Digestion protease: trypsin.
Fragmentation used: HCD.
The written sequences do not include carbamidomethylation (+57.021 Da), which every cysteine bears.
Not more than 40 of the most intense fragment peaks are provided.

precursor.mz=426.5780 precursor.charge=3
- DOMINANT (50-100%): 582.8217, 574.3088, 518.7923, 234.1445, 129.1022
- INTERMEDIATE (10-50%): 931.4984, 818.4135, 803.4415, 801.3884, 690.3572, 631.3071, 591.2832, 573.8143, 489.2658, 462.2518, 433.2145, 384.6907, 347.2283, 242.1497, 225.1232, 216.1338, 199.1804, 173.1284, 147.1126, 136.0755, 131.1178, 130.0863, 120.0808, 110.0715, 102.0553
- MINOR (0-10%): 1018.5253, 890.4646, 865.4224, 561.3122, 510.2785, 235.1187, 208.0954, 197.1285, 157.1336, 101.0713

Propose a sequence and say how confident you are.
LQLRYQEISK
Assignment confidence: near certain

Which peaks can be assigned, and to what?
* 101.0713 = imm Q
* 102.0553 = imm E
* 129.1022 = y1-18
* 130.0863 = y1-17
* 136.0755 = imm Y
* 147.1126 = y1
* 216.1338 = y2-18
* 225.1232 = b2-17
* 234.1445 = y2
* 242.1497 = b2
* 347.2283 = y3
* 462.2518 = y7^2
* 510.2785 = y8-17^2
* 518.7923 = y8^2
* 561.3122 = QLRY internal
* 573.8143 = y9-18^2
* 574.3088 = y9-17^2
* 582.8217 = y9^2
* 931.4984 = b7

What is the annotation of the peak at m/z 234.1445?
m/z 234.1445 is assigned as y2, that is, the last 2 residues (SK), charge 1+.

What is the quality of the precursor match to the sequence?
Computed m/z 426.5786, giving -1.4 ppm error.

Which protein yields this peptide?
NADH dehydrogenase [ubiquinone] 1 alpha subcomplex subunit 7 (NDUFA7, O95182), residues 24 to 33.

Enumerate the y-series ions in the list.
y1, y2, y3, y7, y8 and y9.